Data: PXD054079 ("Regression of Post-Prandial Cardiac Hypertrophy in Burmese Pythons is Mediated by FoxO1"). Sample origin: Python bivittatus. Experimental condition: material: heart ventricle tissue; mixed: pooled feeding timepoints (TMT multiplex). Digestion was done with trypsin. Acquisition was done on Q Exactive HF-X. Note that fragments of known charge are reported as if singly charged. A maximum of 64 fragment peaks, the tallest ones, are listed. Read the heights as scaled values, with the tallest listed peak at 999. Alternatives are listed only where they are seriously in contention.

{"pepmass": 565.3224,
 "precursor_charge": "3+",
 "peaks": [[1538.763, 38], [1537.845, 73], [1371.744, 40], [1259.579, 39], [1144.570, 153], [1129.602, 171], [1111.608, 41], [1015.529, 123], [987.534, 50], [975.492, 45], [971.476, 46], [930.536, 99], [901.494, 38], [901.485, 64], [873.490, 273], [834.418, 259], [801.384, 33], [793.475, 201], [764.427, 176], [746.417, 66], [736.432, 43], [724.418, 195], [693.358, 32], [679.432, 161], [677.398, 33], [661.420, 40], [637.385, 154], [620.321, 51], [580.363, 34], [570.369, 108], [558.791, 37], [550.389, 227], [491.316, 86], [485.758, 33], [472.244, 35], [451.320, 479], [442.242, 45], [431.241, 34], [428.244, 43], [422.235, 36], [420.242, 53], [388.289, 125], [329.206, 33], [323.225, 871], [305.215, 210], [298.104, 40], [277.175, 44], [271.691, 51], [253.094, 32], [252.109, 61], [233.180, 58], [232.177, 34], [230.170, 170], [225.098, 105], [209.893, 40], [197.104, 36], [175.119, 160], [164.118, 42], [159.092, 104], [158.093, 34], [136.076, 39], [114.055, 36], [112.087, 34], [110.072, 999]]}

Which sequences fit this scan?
{"(+304.21)-VSWSHNEVK(+304.21)": "confident, 99%"}

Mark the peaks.
451.320 is y1; 550.389 is y2; 679.432 is y3; 793.475 is y4; 930.536 is y5; 491.316 is b2; 677.398 is b3; 764.427 is b4; 901.485 is b5; 1015.529 is b6; 1144.570 is b7; 661.420 is y3-H2O; 746.417 is b4-H2O; 442.242 is b5-H2O 2+; 736.432 is a4; 873.490 is a5; 987.534 is a6; 197.104 is SH-CO internal; 225.098 is SH internal; 252.109 is HN internal; 110.072 is imm(H); 159.092 is imm(W); 305.215 is tag ion

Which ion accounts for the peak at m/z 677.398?
m/z 677.398 is b3: the first 3 residues (VSW), charge 1+.

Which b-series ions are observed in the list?
b2, b3, b4, b5, b6 and b7.